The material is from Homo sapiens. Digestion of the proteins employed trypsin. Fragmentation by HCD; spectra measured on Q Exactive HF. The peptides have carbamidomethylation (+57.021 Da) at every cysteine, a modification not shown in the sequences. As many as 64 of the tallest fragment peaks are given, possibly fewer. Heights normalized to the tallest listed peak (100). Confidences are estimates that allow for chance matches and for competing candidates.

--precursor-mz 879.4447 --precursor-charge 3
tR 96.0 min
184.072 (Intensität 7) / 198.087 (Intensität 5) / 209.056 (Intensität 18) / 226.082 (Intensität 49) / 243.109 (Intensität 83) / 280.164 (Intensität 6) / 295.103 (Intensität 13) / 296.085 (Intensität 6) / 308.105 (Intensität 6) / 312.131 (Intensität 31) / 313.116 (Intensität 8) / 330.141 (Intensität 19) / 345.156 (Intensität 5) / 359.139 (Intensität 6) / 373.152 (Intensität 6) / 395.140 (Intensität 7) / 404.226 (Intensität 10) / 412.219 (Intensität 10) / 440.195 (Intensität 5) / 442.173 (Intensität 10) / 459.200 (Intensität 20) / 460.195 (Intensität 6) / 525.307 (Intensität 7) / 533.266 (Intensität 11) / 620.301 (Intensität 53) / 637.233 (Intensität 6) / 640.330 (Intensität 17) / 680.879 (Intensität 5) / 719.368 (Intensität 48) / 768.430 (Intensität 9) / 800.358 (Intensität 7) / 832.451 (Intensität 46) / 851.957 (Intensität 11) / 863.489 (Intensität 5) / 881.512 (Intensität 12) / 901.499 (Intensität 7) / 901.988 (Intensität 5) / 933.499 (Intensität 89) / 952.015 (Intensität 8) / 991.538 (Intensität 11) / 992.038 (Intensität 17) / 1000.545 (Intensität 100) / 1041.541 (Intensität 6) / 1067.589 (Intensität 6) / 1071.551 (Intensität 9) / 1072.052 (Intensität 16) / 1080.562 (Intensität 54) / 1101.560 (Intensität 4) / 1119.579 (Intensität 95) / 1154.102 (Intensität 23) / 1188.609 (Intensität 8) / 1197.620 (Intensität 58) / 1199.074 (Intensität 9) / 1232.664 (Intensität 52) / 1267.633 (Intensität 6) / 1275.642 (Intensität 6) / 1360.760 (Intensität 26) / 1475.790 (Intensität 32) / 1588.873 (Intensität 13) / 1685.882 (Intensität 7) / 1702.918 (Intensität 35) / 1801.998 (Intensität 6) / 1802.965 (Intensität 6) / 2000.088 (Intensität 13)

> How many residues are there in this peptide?
It has 22 residues.

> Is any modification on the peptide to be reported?
No reportable modification.

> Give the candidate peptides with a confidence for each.
1. NQSFCPTVNLDKLWTLVSEQTR, firm

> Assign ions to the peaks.
y3 = 404.226; y4 = 533.266; y5 = 620.301; y6 = 719.368; y7 = 832.451; y8 = 933.499; y9 = 1119.579; y10 = 1232.664; y11 = 1360.760; y11^2 = 680.879; y12 = 1475.790; y13 = 1588.873; y14 = 1702.918; y14^2 = 851.957; y15 = 1801.998; y15^2 = 901.499; y16^2 = 952.015; y17 = 2000.088; y17^2 = 1000.545; y18^2 = 1080.562; y19^2 = 1154.102; y20^2 = 1197.620; b2 = 243.109; b3 = 330.141; b5 = 637.233; y9-H2O = 1101.560; y14-NH3 = 1685.882; y17-H2O^2 = 991.538; y17-NH3^2 = 992.038; y18-H2O^2 = 1071.551; y18-NH3^2 = 1072.052; y20-H2O^2 = 1188.609; b2-NH3 = 226.082; b3-H2O = 312.131; b3-NH3 = 313.116; b4-H2O = 459.200; int FC = 308.105; int CPT = 359.139; int SFC = 395.140; int PTVN = 412.219; int PTVNL = 525.307; int PTVNLD = 640.330

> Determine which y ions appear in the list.
y3, y4, y5, y6, y7, y8, y9, y10, y11, y12, y13, y14, y15, y16, y17, y18, y19 and y20.

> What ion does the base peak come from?
m/z 1000.545 corresponds to y17^2, i.e. the last 17 residues (PTVNLDKLWTLVSEQTR), charge 2+.

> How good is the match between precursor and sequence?
That is an error of +2.2 ppm, since the calculated m/z is 879.4428.

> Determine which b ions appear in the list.
b2, b3 and b5.